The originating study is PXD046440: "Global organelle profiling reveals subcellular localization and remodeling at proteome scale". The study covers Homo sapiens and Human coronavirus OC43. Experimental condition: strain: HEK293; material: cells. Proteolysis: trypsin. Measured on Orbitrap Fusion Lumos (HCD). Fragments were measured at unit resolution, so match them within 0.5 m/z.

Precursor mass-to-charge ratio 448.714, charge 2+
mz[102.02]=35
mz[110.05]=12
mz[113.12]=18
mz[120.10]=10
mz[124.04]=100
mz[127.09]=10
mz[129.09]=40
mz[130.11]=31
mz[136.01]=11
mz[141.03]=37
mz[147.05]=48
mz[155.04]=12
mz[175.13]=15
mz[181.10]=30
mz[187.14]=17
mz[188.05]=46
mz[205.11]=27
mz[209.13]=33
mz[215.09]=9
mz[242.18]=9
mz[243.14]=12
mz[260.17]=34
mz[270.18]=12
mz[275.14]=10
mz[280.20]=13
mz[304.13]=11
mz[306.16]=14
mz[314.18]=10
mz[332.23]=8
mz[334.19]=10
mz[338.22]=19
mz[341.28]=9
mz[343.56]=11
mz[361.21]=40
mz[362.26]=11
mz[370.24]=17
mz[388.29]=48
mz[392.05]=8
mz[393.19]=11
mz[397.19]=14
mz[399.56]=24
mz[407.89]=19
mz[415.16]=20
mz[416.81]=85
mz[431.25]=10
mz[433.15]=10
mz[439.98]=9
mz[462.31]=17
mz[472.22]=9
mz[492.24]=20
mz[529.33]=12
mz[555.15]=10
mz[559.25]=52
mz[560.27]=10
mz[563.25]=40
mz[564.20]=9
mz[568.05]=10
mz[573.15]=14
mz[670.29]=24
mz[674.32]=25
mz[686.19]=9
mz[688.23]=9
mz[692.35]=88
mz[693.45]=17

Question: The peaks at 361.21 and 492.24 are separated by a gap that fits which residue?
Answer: For a gap of 131.03, the match is methionine (M), with residue mass 131.04.

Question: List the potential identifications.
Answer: GM(+15.99)EAMTLK [99%]

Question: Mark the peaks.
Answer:
147.05,y(1)+
260.17,y(2)+
361.21,y(3)+
492.24,y(4)+
563.25,y(5)+
692.35,y(6)+
205.11,b(2)+
334.19,b(3)+
129.09,y(1)-H2O+
242.18,y(2)-H2O+
243.14,y(2)-NH3+
674.32,y(6)-H2O+
306.16,a(3)+
439.98,precursor-H2O++
362.26,y(3)+ isotope
564.20,y(5)+ isotope
693.45,y(6)+ isotope